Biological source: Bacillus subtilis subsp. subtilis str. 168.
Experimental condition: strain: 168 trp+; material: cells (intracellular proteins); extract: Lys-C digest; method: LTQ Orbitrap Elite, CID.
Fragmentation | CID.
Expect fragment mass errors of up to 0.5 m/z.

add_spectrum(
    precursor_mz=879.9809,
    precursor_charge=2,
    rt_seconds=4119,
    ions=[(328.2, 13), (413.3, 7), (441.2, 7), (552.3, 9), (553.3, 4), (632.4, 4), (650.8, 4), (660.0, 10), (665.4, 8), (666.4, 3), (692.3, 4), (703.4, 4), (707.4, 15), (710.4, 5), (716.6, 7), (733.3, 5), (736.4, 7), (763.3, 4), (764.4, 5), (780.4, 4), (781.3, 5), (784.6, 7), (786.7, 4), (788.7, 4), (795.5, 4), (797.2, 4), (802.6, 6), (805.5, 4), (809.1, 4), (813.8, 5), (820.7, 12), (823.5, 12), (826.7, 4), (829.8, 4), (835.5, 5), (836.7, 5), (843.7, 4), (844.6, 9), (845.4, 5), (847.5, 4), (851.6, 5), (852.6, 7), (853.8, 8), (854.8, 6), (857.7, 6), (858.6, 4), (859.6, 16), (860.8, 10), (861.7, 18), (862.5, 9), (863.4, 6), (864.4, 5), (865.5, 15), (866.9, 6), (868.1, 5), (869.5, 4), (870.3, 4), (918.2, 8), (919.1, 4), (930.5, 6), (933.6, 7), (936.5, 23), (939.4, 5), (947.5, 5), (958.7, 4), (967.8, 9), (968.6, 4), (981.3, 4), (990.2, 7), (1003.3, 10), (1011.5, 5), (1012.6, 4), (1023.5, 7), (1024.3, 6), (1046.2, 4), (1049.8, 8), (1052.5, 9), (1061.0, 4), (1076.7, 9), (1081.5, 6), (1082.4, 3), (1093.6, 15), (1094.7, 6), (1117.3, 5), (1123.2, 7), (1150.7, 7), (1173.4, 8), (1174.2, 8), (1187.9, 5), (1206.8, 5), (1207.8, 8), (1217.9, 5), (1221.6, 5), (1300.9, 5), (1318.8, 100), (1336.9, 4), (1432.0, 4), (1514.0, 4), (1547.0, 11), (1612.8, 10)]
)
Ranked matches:
- IVDLPATLAEALEEFK (prob. 0.99)
Modified residues: none; Elemental formula: C81H131N17O26; Theoretical neutral mass: 1757.9451 Da; Share of listed intensity explained: 40%; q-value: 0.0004; Species: Bacillus subtilis; Measured neutral mass: 1757.947 Da; Cleavage: one end was not made by the enzyme; Order not fixed by the main ion series: I1-V2, E14-F15
Annotated peaks: {"328.2": "b3", "413.3": "a4", "441.2": "b4", "552.3": "y4", "553.3": "y4 M+1", "660.0": "y12^2+", "665.4": "y5", "666.4": "y5 M+1", "707.4": "y13-H2O^2+", "710.4": "b7", "736.4": "y6", "795.5": "a8", "805.5": "b8-H2O", "823.5": "b8", "847.5": "y7-H2O", "865.5": "y7", "936.5": "y8", "1076.7": "b11-H2O", "1150.7": "y10", "1207.8": "b12", "1221.6": "y11", "1318.8": "y12", "1336.9": "b13", "1547.0": "y14", "1612.8": "b15"}